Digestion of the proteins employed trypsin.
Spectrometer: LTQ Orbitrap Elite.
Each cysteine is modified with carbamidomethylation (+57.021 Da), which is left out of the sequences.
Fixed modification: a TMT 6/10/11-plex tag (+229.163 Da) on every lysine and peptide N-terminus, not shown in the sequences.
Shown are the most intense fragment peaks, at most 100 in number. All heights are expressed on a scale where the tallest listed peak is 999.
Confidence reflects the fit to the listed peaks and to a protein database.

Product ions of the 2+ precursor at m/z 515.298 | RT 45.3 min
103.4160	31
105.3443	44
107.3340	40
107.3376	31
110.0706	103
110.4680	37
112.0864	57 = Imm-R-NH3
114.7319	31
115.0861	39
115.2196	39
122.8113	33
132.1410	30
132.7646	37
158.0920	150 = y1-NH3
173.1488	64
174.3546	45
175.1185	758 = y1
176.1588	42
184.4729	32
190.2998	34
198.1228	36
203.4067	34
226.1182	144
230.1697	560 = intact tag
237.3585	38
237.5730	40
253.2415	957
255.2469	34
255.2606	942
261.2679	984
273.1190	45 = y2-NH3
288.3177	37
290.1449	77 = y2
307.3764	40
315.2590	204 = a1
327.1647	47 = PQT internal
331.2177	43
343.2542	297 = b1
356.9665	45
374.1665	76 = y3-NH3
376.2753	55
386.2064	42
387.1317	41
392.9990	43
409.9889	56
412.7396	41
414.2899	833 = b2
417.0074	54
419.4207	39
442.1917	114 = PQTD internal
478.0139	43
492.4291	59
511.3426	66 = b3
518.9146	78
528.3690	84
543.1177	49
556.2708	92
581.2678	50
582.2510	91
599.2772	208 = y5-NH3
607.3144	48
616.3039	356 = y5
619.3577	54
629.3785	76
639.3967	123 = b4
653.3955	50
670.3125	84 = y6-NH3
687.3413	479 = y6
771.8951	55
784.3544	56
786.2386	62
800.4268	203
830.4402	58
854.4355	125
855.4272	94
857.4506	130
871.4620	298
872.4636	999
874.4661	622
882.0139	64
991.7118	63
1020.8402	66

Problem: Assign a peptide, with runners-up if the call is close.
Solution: LAPQTDR - confident

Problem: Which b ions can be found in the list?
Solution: b1, b2, b3 and b4.

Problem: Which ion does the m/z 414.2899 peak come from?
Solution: Assignment for m/z 414.2899: b2, i.e. the first 2 residues (LA), charge 1+.

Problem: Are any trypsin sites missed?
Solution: Missed cleavages: none.

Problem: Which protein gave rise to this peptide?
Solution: Uncharacterized protein (MGAL_10B033650, A0A8B6G177), residues 254 to 260.